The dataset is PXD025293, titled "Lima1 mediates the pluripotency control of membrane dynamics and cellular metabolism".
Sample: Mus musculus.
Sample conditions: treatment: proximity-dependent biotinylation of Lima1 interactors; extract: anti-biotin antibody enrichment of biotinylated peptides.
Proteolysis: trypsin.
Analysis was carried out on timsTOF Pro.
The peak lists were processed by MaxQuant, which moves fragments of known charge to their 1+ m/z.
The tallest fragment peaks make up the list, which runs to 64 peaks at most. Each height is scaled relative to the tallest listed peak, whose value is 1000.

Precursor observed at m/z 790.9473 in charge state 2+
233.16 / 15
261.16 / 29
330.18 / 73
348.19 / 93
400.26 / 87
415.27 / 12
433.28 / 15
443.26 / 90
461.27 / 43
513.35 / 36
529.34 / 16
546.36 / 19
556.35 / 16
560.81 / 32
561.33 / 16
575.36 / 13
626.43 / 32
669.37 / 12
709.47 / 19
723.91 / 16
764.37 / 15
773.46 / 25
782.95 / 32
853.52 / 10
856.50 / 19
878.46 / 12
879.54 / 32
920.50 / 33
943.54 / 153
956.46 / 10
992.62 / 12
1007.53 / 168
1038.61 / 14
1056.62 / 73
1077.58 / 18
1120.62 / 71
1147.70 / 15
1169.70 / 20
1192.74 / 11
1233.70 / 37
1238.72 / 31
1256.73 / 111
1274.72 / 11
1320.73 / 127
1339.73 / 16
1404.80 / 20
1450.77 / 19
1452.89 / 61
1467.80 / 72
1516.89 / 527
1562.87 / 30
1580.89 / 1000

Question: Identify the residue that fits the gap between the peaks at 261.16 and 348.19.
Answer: Delta = 87.03; match: serine (S) (residue mass 87.03).

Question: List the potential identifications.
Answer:
1) LFSILSM(ox)M(ox)LLRPK [99%]

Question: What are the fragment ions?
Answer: a2 = 233.16, b2 = 261.16, b3-H2O = 330.18, b3 = 348.19, y3 = 400.26, a4 = 433.28, b4-H2O = 443.26, b4 = 461.27, y4 = 513.35, b5-H2O = 556.35, y9 2+ = 560.81, y5 = 626.43, b11 2+ = 669.37, y6-CH4SO = 709.47, y6 = 773.46, y7 = 920.50, y8-CH4SO = 943.54, y8 = 1007.53, y9-CH4SO = 1056.62, y9 = 1120.62, y10-CH4SO = 1169.70, y10 = 1233.70, y11-CH4SO = 1256.73, y11 = 1320.73, y12-NH3 = 1450.77, y12 = 1467.80, parent = 1580.89

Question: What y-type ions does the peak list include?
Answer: y3, y4, y5, y6, y7, y8, y9, y10, y11 and y12.

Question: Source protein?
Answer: Dynein axonemal assembly factor 5 (Dnaaf5, B9EJR8), residues 623 to 635.